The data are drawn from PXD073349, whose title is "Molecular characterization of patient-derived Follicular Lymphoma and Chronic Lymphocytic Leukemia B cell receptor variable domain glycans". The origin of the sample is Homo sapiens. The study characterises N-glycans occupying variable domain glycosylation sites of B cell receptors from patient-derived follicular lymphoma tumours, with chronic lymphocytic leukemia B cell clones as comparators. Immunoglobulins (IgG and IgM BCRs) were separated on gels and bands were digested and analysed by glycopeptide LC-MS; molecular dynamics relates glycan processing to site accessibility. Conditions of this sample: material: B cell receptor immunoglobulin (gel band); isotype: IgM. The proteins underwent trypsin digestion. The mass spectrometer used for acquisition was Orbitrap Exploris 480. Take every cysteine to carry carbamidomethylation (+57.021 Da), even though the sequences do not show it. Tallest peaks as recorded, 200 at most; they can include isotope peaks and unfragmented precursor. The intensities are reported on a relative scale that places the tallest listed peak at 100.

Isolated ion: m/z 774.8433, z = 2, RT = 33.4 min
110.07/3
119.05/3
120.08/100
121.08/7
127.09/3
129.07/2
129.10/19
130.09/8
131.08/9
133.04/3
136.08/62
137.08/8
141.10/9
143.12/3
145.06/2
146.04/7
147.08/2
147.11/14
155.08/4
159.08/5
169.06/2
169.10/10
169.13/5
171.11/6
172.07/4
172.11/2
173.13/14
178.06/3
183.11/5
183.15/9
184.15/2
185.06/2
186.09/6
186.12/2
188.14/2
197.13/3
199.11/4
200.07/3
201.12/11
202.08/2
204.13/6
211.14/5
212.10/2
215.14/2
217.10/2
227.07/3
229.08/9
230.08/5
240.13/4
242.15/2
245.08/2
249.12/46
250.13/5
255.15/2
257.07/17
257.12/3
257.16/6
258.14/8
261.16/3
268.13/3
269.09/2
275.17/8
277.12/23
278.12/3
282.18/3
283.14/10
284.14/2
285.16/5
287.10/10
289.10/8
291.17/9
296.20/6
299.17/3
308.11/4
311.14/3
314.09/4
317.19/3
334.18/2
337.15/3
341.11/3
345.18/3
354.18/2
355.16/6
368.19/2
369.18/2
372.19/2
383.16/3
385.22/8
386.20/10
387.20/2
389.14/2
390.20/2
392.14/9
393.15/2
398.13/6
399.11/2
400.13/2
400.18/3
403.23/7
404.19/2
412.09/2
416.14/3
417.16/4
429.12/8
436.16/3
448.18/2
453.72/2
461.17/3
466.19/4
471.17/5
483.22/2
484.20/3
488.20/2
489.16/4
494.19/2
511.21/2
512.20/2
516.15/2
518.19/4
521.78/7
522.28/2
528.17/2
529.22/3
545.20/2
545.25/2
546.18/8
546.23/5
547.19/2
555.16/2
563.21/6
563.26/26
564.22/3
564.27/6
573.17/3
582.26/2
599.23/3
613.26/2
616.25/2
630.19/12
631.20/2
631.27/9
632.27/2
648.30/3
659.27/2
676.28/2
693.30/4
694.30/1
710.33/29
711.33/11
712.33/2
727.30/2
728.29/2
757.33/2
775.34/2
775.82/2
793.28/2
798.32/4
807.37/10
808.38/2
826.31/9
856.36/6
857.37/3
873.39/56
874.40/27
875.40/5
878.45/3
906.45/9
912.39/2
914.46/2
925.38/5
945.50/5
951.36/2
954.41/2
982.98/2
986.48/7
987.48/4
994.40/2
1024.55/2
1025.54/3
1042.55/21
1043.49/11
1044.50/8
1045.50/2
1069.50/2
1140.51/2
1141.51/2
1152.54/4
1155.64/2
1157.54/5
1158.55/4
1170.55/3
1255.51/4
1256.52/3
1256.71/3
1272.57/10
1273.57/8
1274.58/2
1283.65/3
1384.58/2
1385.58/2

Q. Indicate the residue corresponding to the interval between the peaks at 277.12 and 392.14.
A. Observed 115.02, residue mass 115.03, matched to aspartate (D).

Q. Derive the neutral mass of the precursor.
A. A neutral mass of 1547.672 Da follows from (m/z − 1.00728) × 2.

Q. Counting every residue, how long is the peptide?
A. 12 amino acid residues.

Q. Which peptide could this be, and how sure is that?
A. {"FEDNGIYFCQQK": "99%"}

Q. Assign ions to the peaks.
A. 147.11: y(1) | 275.17: y(2) | 403.23: y(3) | 563.26: y(4) | 710.33: y(5) | 873.39: y(6) | 986.48: y(7) | 1043.49: y(8) | 1157.54: y(9) | 1272.57: y(10) | 277.12: b(2) | 392.14: b(3) | 563.21: b(5) | 129.10: y(1)-18 | 130.09: y(1)-17 | 257.16: y(2)-18 | 258.14: y(2)-17 | 385.22: y(3)-18 | 386.20: y(3)-17 | 545.25: y(4)-18 | 546.23: y(4)-17 | 693.30: y(5)-17 | 856.36: y(6)-17 | 1140.51: y(9)-17 | 489.16: b(4)-17 | 545.20: b(5)-18 | 546.18: b(5)-17 | 659.27: b(6)-17 | 249.12: a(2) | 143.12: int(GI-28) | 171.11: int(GI) | 172.07: int(NG) | 202.08: int(DN-28) | 227.07: int(ED-18) | 230.08: int(DN) | 245.08: int(ED) | 257.12: int(QQ) | 285.16: int(NGI) | 287.10: int(DNG) | 289.10: int(CQ) | 308.11: int(FC) | 311.14: int(YF) | 334.18: int(GIY) | 400.18: int(DNGI) | 416.14: int(EDNG) | 417.16: int(CQQ) | 436.16: int(FCQ) | 471.17: int(YFC) | 599.23: int(YFCQ) | 120.08: Imm-F | 133.04: Imm-C(cam) | 136.08: Imm-Y | 121.08: Imm-F 13C | 137.08: Imm-Y 13C | 250.13: a(2) 13C | 278.12: b(2) 13C | 387.20: y(3)-17 13C | 393.15: b(3) 13C | 547.19: b(5)-17 13C | 564.27: y(4) 13C | 694.30: y(5)-17 13C | 711.33: y(5) 13C | 712.33: y(5) 13C2 | 857.37: y(6)-17 13C | 874.40: y(6) 13C | 875.40: y(6) 13C2 | 987.48: y(7) 13C | 1044.50: y(8) 13C | 1045.50: y(8) 13C2 | 1141.51: y(9)-17 13C | 1158.55: y(9) 13C | 1273.57: y(10) 13C | 1274.58: y(10) 13C2

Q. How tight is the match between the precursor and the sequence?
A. Expected m/z 774.8430; deviation +0.4 ppm.

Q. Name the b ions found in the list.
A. b2, b3 and b5.

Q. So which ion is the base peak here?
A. The m/z 120.08 peak is Imm-F, meaning the immonium ion of phenylalanine.